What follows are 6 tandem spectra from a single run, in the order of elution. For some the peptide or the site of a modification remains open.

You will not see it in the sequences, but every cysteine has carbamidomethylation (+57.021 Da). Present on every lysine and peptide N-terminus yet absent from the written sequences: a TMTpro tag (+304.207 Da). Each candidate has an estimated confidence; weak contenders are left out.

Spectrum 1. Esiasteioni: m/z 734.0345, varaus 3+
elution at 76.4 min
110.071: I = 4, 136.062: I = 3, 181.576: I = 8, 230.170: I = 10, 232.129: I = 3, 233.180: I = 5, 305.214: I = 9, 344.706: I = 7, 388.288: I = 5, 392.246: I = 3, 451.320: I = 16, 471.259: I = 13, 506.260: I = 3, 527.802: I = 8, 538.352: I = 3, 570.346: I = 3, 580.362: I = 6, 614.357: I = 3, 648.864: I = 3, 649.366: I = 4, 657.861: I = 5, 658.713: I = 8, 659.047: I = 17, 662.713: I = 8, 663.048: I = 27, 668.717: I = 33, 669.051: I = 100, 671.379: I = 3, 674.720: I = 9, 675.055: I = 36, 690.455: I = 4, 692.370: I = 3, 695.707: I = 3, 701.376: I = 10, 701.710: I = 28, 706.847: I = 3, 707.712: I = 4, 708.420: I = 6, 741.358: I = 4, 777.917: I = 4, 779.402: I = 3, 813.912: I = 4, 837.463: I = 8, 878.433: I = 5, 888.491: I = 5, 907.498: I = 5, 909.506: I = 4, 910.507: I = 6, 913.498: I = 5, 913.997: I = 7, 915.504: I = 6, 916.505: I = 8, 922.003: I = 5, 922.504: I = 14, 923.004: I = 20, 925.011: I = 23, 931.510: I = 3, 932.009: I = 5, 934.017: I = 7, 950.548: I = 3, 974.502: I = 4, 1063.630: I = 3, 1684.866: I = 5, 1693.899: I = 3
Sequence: SAS[+79.9663]RPSS[+79.9663]LIEQEK [0.45] or SAS[+79.9663]RPS[+79.9663]SLIEQEK [0.35] or anything else [0.20]
The fragments leave the site open.
Peak assignments (best match):
110.071: I = 4 = ?, 136.062: I = 3 = ?, 181.576: I = 8 = ?, 230.170: I = 10 = ?, 232.129: I = 3 = ?, 233.180: I = 5 = ?, 305.214: I = 9 = cleaved tag, 344.706: I = 7 = b4-H3PO4^2, 388.288: I = 5 = ?, 392.246: I = 3 = b1, 451.320: I = 16 = y1, 471.259: I = 13 = ?, 506.260: I = 3 = ?, 527.802: I = 8 = ?, 538.352: I = 3 = ?, 570.346: I = 3 = ?, 580.362: I = 6 = y2, 614.357: I = 3 = ?, 648.864: I = 3 = ?, 649.366: I = 4 = ?, 657.861: I = 5 = ?, 658.713: I = 8 = ?, 659.047: I = 17 = ?, 662.713: I = 8 = ?, 663.048: I = 27 = ?, 668.717: I = 33 = ?, 669.051: I = 100 = ?, 671.379: I = 3 = ?, 674.720: I = 9 = ?, 675.055: I = 36 = ?, 690.455: I = 4 = ?, 692.370: I = 3 = ?, 695.707: I = 3 = ?, 701.376: I = 10 = precursor-H3PO4^3, 701.710: I = 28 = ?, 706.847: I = 3 = ?, 707.712: I = 4 = ?, 708.420: I = 6 = y3, 741.358: I = 4 = ?, 777.917: I = 4 = ?, 779.402: I = 3 = ?, 813.912: I = 4 = ?, 837.463: I = 8 = y4, 878.433: I = 5 = ?, 888.491: I = 5 = ?, 907.498: I = 5 = ?, 909.506: I = 4 = ?, 910.507: I = 6 = ?, 913.498: I = 5 = ?, 913.997: I = 7 = ?, 915.504: I = 6 = ?, 916.505: I = 8 = ?, 922.003: I = 5 = ?, 922.504: I = 14 = ?, 923.004: I = 20 = ?, 925.011: I = 23 = ?, 931.510: I = 3 = ?, 932.009: I = 5 = ?, 934.017: I = 7 = ?, 950.548: I = 3 = y5, 974.502: I = 4 = ?, 1063.630: I = 3 = y6, 1684.866: I = 5 = ?, 1693.899: I = 3 = ?

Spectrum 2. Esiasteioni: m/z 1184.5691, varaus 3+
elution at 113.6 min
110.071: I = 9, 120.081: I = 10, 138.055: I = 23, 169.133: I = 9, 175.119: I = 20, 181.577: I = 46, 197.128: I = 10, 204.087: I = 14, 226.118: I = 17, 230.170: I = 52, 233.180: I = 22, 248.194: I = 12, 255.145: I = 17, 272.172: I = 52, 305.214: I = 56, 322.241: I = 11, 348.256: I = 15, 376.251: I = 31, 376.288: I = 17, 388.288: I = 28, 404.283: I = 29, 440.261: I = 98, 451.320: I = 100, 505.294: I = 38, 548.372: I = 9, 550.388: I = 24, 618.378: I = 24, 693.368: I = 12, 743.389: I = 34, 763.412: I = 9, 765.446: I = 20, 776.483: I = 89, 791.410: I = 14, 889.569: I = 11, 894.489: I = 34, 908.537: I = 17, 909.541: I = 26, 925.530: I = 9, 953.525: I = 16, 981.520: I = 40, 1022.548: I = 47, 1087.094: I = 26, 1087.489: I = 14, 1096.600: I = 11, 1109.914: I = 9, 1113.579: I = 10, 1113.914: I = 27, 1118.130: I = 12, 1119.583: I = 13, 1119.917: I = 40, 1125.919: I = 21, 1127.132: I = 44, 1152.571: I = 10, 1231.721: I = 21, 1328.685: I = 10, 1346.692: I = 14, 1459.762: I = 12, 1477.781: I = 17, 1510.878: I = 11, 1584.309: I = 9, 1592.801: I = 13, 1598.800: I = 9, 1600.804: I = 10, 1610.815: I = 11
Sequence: AELFESPQEQQGALPVPGPSRS[+79.9663]APS[+79.9663]SPAPR [0.30] or AELFESPQEQQGALPVPGPS[+79.9663]RSAPS[+79.9663]SPAPR [0.25] or AELFESPQEQQGALPVPGPSRS[+79.9663]APSS[+79.9663]PAPR [0.10] or AELFESPQEQQGALPVPGPS[+79.9663]RSAPSS[+79.9663]PAPR [0.10] or anything else [0.25]
The fragments leave the site open.
Peak assignments (best match):
110.071: I = 9 = ?, 120.081: I = 10 = F immonium, 138.055: I = 23 = ?, 169.133: I = 9 = ?, 175.119: I = 20 = y1, 181.577: I = 46 = ?, 197.128: I = 10 = ?, 204.087: I = 14 = ?, 226.118: I = 17 = ?, 230.170: I = 52 = ?, 233.180: I = 22 = ?, 248.194: I = 12 = ?, 255.145: I = 17 = y2-NH3, 272.172: I = 52 = y2, 305.214: I = 56 = cleaved tag, 322.241: I = 11 = ?, 348.256: I = 15 = a1, 376.251: I = 31 = b1, 376.288: I = 17 = ?, 388.288: I = 28 = ?, 404.283: I = 29 = ?, 440.261: I = 98 = y4, 451.320: I = 100 = ?, 505.294: I = 38 = b2, 548.372: I = 9 = ?, 550.388: I = 24 = ?, 618.378: I = 24 = b3, 693.368: I = 12 = y7-H3PO4, 743.389: I = 34 = ?, 763.412: I = 9 = ?, 765.446: I = 20 = b4, 776.483: I = 89 = ?, 791.410: I = 14 = ?, 889.569: I = 11 = ?, 894.489: I = 34 = b5, 908.537: I = 17 = ?, 909.541: I = 26 = ?, 925.530: I = 9 = ?, 953.525: I = 16 = a6, 981.520: I = 40 = b6, 1022.548: I = 47 = ?, 1087.094: I = 26 = ?, 1087.489: I = 14 = ?, 1096.600: I = 11 = ?, 1109.914: I = 9 = ?, 1113.579: I = 10 = ?, 1113.914: I = 27 = ?, 1118.130: I = 12 = ?, 1119.583: I = 13 = ?, 1119.917: I = 40 = ?, 1125.919: I = 21 = ?, 1127.132: I = 44 = ?, 1152.571: I = 10 = ?, 1231.721: I = 21 = ?, 1328.685: I = 10 = ?, 1346.692: I = 14 = ?, 1459.762: I = 12 = ?, 1477.781: I = 17 = ?, 1510.878: I = 11 = ?, 1584.309: I = 9 = ?, 1592.801: I = 13 = ?, 1598.800: I = 9 = ?, 1600.804: I = 10 = ?, 1610.815: I = 11 = ?

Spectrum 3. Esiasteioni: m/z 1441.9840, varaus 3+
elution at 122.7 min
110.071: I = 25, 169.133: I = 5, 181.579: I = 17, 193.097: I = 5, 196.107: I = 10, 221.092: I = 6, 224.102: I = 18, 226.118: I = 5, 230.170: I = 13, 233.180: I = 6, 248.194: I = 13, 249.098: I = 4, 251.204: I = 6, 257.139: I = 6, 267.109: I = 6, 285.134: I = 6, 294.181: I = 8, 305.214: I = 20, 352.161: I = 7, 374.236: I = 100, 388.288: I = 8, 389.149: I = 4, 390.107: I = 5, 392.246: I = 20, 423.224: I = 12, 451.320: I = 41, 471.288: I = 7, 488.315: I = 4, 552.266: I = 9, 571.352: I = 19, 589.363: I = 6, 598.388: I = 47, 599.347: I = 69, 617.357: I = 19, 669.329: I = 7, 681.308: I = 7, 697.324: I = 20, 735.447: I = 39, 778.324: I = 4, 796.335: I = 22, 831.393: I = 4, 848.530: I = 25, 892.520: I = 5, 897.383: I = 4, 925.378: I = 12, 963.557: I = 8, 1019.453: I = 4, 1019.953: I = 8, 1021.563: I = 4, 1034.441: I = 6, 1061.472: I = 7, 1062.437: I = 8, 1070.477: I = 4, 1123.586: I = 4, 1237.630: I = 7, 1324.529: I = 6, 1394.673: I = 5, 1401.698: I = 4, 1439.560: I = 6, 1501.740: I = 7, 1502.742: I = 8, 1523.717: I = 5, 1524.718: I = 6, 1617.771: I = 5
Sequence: S[+79.9663]PQPPVEEEDEHFDDTVVCLDTYNCDLHFK [0.99]
Formula: C173[13C]14H278N41[15N]4O66PS2
Calculated mass: 4322.9311 Da
Peak assignments:
110.071: I = 25 = H immonium, 169.133: I = 5 = ?, 181.579: I = 17 = ?, 193.097: I = 5 = ?, 196.107: I = 10 = ?, 221.092: I = 6 = ?, 224.102: I = 18 = ?, 226.118: I = 5 = int. PQ, 230.170: I = 13 = ?, 233.180: I = 6 = ?, 248.194: I = 13 = ?, 249.098: I = 4 = int. EH-H2O, 251.204: I = 6 = ?, 257.139: I = 6 = int. HF-CO, 267.109: I = 6 = int. EH, 285.134: I = 6 = int. HF, 294.181: I = 8 = int. PPV, 305.214: I = 20 = cleaved tag, 352.161: I = 7 = ?, 374.236: I = 100 = ?, 388.288: I = 8 = ?, 389.149: I = 4 = int. CLD, 390.107: I = 5 = int. NCD, 392.246: I = 20 = ?, 423.224: I = 12 = int. PPVE, 451.320: I = 41 = y1, 471.288: I = 7 = b2-H3PO4, 488.315: I = 4 = ?, 552.266: I = 9 = int. PPVEE, 571.352: I = 19 = ?, 589.363: I = 6 = ?, 598.388: I = 47 = y2, 599.347: I = 69 = b3-H3PO4, 617.357: I = 19 = ?, 669.329: I = 7 = a3, 681.308: I = 7 = int. PPVEEE, 697.324: I = 20 = b3, 735.447: I = 39 = y3, 778.324: I = 4 = ?, 796.335: I = 22 = ?, 831.393: I = 4 = ?, 848.530: I = 25 = y4, 892.520: I = 5 = b6-H3PO4, 897.383: I = 4 = ?, 925.378: I = 12 = ?, 963.557: I = 8 = y5, 1019.453: I = 4 = b15-H3PO4^2, 1019.953: I = 8 = b15-H3PO4^2 13C, 1021.563: I = 4 = b7-H3PO4, 1034.441: I = 6 = ?, 1061.472: I = 7 = ?, 1062.437: I = 8 = ?, 1070.477: I = 4 = ?, 1123.586: I = 4 = y6, 1237.630: I = 7 = y7, 1324.529: I = 6 = ?, 1394.673: I = 5 = b10-H3PO4, 1401.698: I = 4 = ?, 1439.560: I = 6 = ?, 1501.740: I = 7 = y9, 1502.742: I = 8 = y9 13C, 1523.717: I = 5 = b11-H3PO4, 1524.718: I = 6 = b11-H3PO4 13C, 1617.771: I = 5 = ?

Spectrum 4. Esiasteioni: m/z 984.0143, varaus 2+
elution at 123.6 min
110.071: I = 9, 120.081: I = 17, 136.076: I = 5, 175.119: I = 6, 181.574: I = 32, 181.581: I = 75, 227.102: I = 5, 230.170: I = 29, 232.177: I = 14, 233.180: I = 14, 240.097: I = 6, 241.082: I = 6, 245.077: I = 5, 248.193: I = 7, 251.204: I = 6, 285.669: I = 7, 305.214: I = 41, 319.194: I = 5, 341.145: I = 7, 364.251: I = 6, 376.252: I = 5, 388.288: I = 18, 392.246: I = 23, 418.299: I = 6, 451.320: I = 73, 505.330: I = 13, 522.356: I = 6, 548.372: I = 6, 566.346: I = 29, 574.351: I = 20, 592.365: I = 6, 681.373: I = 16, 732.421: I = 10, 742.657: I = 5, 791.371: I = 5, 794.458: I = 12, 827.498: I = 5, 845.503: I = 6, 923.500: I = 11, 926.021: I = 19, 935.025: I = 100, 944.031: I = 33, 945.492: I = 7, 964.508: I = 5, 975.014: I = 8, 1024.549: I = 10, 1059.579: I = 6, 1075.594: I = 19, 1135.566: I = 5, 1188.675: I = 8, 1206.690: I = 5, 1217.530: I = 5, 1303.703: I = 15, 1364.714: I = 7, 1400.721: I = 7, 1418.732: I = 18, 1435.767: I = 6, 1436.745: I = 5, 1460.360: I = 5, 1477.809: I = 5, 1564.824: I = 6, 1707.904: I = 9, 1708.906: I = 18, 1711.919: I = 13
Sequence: SLSGT[+79.9663]LTELDDK [0.80] or SLS[+79.9663]GTLTELDDK [0.15]
The fragments leave the site open.
Peak assignments (best match):
110.071: I = 9 = ?, 120.081: I = 17 = ?, 136.076: I = 5 = ?, 175.119: I = 6 = ?, 181.574: I = 32 = ?, 181.581: I = 75 = ?, 227.102: I = 5 = ?, 230.170: I = 29 = ?, 232.177: I = 14 = ?, 233.180: I = 14 = ?, 240.097: I = 6 = ?, 241.082: I = 6 = ?, 245.077: I = 5 = ?, 248.193: I = 7 = ?, 251.204: I = 6 = ?, 285.669: I = 7 = ?, 305.214: I = 41 = cleaved tag, 319.194: I = 5 = ?, 341.145: I = 7 = ?, 364.251: I = 6 = a1, 376.252: I = 5 = ?, 388.288: I = 18 = ?, 392.246: I = 23 = b1, 418.299: I = 6 = ?, 451.320: I = 73 = y1, 505.330: I = 13 = b2, 522.356: I = 6 = ?, 548.372: I = 6 = ?, 566.346: I = 29 = y2, 574.351: I = 20 = b3-H2O, 592.365: I = 6 = b3, 681.373: I = 16 = y3, 732.421: I = 10 = b5-H3PO4, 742.657: I = 5 = ?, 791.371: I = 5 = ?, 794.458: I = 12 = y4, 827.498: I = 5 = ?, 845.503: I = 6 = b6-H3PO4, 923.500: I = 11 = y5, 926.021: I = 19 = ?, 935.025: I = 100 = precursor-H3PO4^2, 944.031: I = 33 = ?, 945.492: I = 7 = ?, 964.508: I = 5 = ?, 975.014: I = 8 = precursor-H2O^2, 1024.549: I = 10 = y6, 1059.579: I = 6 = ?, 1075.594: I = 19 = b8-H3PO4, 1135.566: I = 5 = ?, 1188.675: I = 8 = b9-H3PO4, 1206.690: I = 5 = ?, 1217.530: I = 5 = ?, 1303.703: I = 15 = b10-H3PO4, 1364.714: I = 7 = y10-H3PO4, 1400.721: I = 7 = ?, 1418.732: I = 18 = b11-H3PO4, 1435.767: I = 6 = ?, 1436.745: I = 5 = ?, 1460.360: I = 5 = ?, 1477.809: I = 5 = y11-H3PO4, 1564.824: I = 6 = ?, 1707.904: I = 9 = ?, 1708.906: I = 18 = ?, 1711.919: I = 13 = ?

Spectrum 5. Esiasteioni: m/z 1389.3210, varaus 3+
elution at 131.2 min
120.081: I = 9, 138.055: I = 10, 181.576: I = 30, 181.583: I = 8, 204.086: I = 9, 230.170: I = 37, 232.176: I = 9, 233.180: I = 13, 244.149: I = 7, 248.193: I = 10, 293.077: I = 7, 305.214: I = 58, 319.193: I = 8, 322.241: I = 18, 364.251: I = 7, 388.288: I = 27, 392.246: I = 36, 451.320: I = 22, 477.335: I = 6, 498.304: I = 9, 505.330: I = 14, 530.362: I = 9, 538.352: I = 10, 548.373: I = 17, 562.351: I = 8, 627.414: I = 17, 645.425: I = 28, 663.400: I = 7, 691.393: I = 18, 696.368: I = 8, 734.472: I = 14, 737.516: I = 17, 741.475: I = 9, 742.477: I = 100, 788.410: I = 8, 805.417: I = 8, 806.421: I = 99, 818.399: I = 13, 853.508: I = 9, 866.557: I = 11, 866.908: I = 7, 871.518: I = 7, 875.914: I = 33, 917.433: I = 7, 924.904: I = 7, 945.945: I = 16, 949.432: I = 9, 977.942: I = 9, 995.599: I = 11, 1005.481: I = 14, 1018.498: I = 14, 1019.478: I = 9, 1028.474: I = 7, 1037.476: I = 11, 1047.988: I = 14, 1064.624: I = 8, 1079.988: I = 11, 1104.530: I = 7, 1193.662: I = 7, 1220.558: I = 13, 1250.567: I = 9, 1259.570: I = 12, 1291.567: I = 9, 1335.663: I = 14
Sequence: SLGEDPDSDTTGTSM[+15.9949]SESEELARIEAS[+79.9663]VEPPKP [0.15] or SLGEDPDSDTTGTSM[+15.9949]SES[+79.9663]EELARIEASVEPPKP [0.15] or SLGEDPDSDTTGTSM[+15.9949]S[+79.9663]ESEELARIEASVEPPKP [0.15] or SLGEDPDSDT[+79.9663]TGTSM[+15.9949]SESEELARIEASVEPPKP [0.15] or anything else [0.40]
The fragments leave the site open.
Peak assignments (best match):
120.081: I = 9 = ?, 138.055: I = 10 = ?, 181.576: I = 30 = ?, 181.583: I = 8 = ?, 204.086: I = 9 = ?, 230.170: I = 37 = ?, 232.176: I = 9 = ?, 233.180: I = 13 = ?, 244.149: I = 7 = ?, 248.193: I = 10 = ?, 293.077: I = 7 = ?, 305.214: I = 58 = cleaved tag, 319.193: I = 8 = ?, 322.241: I = 18 = ?, 364.251: I = 7 = a1, 388.288: I = 27 = ?, 392.246: I = 36 = b1, 451.320: I = 22 = ?, 477.335: I = 6 = a2, 498.304: I = 9 = ?, 505.330: I = 14 = b2, 530.362: I = 9 = y2-H2O, 538.352: I = 10 = ?, 548.373: I = 17 = y2, 562.351: I = 8 = b3, 627.414: I = 17 = y3-H2O, 645.425: I = 28 = y3, 663.400: I = 7 = a4, 691.393: I = 18 = b4, 696.368: I = 8 = ?, 734.472: I = 14 = ?, 737.516: I = 17 = ?, 741.475: I = 9 = ?, 742.477: I = 100 = y4, 788.410: I = 8 = b5-H2O, 805.417: I = 8 = ?, 806.421: I = 99 = b5, 818.399: I = 13 = ?, 853.508: I = 9 = y5-H2O, 866.557: I = 11 = ?, 866.908: I = 7 = ?, 871.518: I = 7 = y5, 875.914: I = 33 = ?, 917.433: I = 7 = ?, 924.904: I = 7 = ?, 945.945: I = 16 = ?, 949.432: I = 9 = ?, 977.942: I = 9 = ?, 995.599: I = 11 = ?, 1005.481: I = 14 = ?, 1018.498: I = 14 = b7, 1019.478: I = 9 = ?, 1028.474: I = 7 = ?, 1037.476: I = 11 = ?, 1047.988: I = 14 = ?, 1064.624: I = 8 = ?, 1079.988: I = 11 = ?, 1104.530: I = 7 = ?, 1193.662: I = 7 = ?, 1220.558: I = 13 = b9, 1250.567: I = 9 = ?, 1259.570: I = 12 = ?, 1291.567: I = 9 = ?, 1335.663: I = 14 = ?

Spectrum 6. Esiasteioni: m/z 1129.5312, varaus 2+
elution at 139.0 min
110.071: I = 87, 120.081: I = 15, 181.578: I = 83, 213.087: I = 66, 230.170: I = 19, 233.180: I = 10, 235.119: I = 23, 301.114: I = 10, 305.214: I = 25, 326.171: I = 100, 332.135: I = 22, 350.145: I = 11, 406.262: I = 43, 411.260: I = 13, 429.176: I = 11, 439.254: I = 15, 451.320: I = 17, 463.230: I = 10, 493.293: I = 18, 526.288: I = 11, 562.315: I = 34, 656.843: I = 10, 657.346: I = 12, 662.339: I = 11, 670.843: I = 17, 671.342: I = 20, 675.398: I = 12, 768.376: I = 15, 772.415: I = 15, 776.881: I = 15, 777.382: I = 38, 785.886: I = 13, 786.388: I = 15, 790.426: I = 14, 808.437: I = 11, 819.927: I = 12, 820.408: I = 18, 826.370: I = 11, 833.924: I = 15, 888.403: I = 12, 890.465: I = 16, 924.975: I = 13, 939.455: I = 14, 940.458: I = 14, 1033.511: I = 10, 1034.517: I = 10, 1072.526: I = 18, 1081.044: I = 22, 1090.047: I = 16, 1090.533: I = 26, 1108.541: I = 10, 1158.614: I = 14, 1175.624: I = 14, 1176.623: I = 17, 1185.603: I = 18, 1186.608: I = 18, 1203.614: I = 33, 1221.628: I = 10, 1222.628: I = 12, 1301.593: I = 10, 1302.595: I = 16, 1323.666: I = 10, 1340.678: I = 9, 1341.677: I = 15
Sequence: TSS[+79.9663]LDNEGLHPDLLSFE [0.98]
Formula: C89[13C]7H150N21[15N]2O37P
Calculated mass: 2257.0476 Da
Peak assignments:
110.071: I = 87 = H immonium, 120.081: I = 15 = F immonium, 181.578: I = 83 = ?, 213.087: I = 66 = ?, 230.170: I = 19 = ?, 233.180: I = 10 = ?, 235.119: I = 23 = ?, 301.114: I = 10 = int. NEG, 305.214: I = 25 = cleaved tag, 326.171: I = 100 = int. PDL, 332.135: I = 22 = ?, 350.145: I = 11 = int. HPD, 406.262: I = 43 = b1, 411.260: I = 13 = ?, 429.176: I = 11 = ?, 439.254: I = 15 = int. PDLL, 451.320: I = 17 = ?, 463.230: I = 10 = int. LHPD, 493.293: I = 18 = b2, 526.288: I = 11 = int. PDLLS, 562.315: I = 34 = b3-H3PO4, 656.843: I = 10 = ?, 657.346: I = 12 = ?, 662.339: I = 11 = ?, 670.843: I = 17 = b10-H3PO4^2, 671.342: I = 20 = b10-H3PO4^2 13C, 675.398: I = 12 = b4-H3PO4, 768.376: I = 15 = ?, 772.415: I = 15 = ?, 776.881: I = 15 = b12-H3PO4^2, 777.382: I = 38 = ?, 785.886: I = 13 = ?, 786.388: I = 15 = ?, 790.426: I = 14 = b5-H3PO4, 808.437: I = 11 = ?, 819.927: I = 12 = ?, 820.408: I = 18 = y7, 826.370: I = 11 = ?, 833.924: I = 15 = ?, 888.403: I = 12 = b5, 890.465: I = 16 = ?, 924.975: I = 13 = ?, 939.455: I = 14 = y8-H2O, 940.458: I = 14 = y8-H2O 13C, 1033.511: I = 10 = b7-H3PO4, 1034.517: I = 10 = b7-H3PO4 13C, 1072.526: I = 18 = ?, 1081.044: I = 22 = ?, 1090.047: I = 16 = ?, 1090.533: I = 26 = b8-H3PO4, 1108.541: I = 10 = ?, 1158.614: I = 14 = ?, 1175.624: I = 14 = ?, 1176.623: I = 17 = ?, 1185.603: I = 18 = ?, 1186.608: I = 18 = ?, 1203.614: I = 33 = b9-H3PO4, 1221.628: I = 10 = ?, 1222.628: I = 12 = ?, 1301.593: I = 10 = b9, 1302.595: I = 16 = b9 13C, 1323.666: I = 10 = ?, 1340.678: I = 9 = b10-H3PO4, 1341.677: I = 15 = b10-H3PO4 13C

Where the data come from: The biological material was derived from Mus musculus. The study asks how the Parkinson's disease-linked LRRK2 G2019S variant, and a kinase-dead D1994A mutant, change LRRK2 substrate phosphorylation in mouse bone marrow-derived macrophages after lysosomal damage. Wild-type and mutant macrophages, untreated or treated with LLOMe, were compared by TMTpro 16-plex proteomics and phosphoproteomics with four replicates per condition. Recorded for this sample: material: bone marrow-derived macrophages. Proteolysis: trypsin. The instrument in this experiment was Orbitrap Eclipse; ions were fragmented by HCD.